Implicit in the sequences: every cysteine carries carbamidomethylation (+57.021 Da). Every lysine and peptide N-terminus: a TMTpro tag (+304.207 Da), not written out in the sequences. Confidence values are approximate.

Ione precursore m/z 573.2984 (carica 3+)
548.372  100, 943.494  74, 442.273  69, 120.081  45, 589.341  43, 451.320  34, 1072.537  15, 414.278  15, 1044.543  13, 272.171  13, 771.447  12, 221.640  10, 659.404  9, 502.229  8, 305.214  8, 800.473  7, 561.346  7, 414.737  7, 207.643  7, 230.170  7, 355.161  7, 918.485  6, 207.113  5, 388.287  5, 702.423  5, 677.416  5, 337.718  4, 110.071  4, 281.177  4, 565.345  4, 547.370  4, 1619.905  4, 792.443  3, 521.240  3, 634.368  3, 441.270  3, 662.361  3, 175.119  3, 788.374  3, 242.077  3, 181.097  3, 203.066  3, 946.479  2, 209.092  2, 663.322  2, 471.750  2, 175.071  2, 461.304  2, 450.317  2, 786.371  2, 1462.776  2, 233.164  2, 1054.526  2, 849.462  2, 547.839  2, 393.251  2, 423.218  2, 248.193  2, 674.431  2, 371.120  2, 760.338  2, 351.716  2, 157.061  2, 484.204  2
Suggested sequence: HFIS(ph)GDEPK 99%
Modified residues: phosphorylation on S4
Formula: C62[13C]14H119N14[15N]4O24P
Calculated monoisotopic mass: 1716.8733 Da
Bond coverage: 8 of 8
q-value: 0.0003
Protein match: 2',3'-cyclic-nucleotide 3'-phosphodiesterase (Cnp, P13233)
Location: 224-232
Measured neutral mass: 1716.873 Da
Matched peaks: 548.372 is y2, 943.494 is b6-H3PO4, 442.273 is b1, 120.081 is imm. F, 589.341 is b2, 451.320 is y1, 1072.537 is b7-H3PO4, 414.278 is a1, 771.447 is b4-H3PO4, 221.640 is b1++, 659.404 is y3-H2O, 305.214 is cleaved tag, 561.346 is a2, 414.737 is b5-H3PO4++, 918.485 is y6-H3PO4, 702.423 is b3, 677.416 is y3, 110.071 is imm. H, 792.443 is y4, 521.240 is b6++, 849.462 is y5, 674.431 is a3, 351.716 is b3++

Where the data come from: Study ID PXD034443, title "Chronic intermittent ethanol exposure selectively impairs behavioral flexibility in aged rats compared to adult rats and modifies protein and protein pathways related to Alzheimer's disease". Sample from Rattus norvegicus. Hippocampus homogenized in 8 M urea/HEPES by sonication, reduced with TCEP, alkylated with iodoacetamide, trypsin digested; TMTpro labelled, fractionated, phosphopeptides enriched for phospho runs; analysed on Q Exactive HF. Proteolysis was carried out with trypsin. Source instrument: Q Exactive HF.